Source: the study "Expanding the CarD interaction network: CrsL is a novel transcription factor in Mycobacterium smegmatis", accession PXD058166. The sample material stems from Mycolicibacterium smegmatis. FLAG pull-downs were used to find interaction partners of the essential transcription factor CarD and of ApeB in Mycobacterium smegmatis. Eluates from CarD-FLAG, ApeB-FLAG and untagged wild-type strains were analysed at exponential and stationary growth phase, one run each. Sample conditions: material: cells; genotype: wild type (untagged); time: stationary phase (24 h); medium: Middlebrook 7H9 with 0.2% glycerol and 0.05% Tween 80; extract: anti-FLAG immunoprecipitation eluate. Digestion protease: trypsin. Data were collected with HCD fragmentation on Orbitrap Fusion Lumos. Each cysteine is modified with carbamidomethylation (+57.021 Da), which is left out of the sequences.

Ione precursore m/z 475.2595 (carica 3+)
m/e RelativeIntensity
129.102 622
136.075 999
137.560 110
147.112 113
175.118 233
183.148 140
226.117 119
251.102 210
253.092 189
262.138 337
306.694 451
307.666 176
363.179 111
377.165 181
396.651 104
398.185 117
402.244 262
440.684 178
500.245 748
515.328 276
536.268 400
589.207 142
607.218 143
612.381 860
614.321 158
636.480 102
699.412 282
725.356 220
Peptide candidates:
#1 LRDDPQSPLLNR - 99%
Modified residues: none | Formula: C60H102N20O20 | Monoisotopic mass: 1422.7579 Da | Source protein: Peptidoglycan D,D-transpeptidase PbpA (pbpA, A0QNG3) | Protein positions: 201-212 | Order not fixed by the main ion series: L1-D4, P5-Q6, L10-N11
What each peak is:
175.118: y_1
402.244: y_3
515.328: y_4
612.381: y_5
306.694: y_5²⁺
699.412: y_6
500.245: b_4
725.356: b_6
363.179: b_6²⁺
398.185: b_7-NH3²⁺
226.117: int. PQ